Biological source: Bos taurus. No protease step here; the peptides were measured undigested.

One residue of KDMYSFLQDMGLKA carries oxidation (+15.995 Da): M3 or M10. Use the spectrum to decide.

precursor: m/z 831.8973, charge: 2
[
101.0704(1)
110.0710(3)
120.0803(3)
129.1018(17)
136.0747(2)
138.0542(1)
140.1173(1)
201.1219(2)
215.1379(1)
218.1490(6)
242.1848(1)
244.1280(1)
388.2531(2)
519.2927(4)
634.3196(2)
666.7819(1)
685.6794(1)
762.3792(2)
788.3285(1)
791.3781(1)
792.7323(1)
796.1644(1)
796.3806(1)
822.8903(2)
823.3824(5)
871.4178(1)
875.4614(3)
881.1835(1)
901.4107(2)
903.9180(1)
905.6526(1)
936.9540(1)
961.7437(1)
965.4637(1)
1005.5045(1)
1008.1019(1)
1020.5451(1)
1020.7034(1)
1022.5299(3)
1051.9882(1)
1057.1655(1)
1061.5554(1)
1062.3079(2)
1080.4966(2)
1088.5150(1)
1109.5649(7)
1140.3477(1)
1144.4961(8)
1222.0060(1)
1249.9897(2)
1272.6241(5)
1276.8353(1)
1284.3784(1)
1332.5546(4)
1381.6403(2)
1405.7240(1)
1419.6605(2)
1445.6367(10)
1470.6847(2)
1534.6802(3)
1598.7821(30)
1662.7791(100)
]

Placement on M3 fits y10 at 1109.5649, b9 at 1144.4961 and y11 at 1272.6241; placement on M10 does not. The site is M3, that is, KDM[+15.9949]YSFLQDMGLKA.

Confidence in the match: 99%
Marked peaks: 101.0704 is Imm-Q; 120.0803 is Imm-F; 136.0747 is Imm-Y; 201.1219 is y2-NH3; 218.1490 is y2; 244.1280 is b2; 388.2531 is y4; 519.2927 is y5; 634.3196 is y6; 666.7819 is b11^2; 762.3792 is y7; 788.3285 is b6; 822.8903 is precursor-H2O^2; 823.3824 is precursor-NH3^2; 875.4614 is y8; 901.4107 is b7; 965.4637 is b8-CH4SO; 1005.5045 is y9-NH3; 1022.5299 is y9; 1080.4966 is b9-CH4SO; 1109.5649 is y10; 1144.4961 is b9; 1272.6241 is y11; 1332.5546 is b11; 1381.6403 is b12-CH4SO; 1419.6605 is y12; 1445.6367 is b12; 1470.6847 is y13-CH4SO; 1534.6802 is y13; 1662.7791 is precursor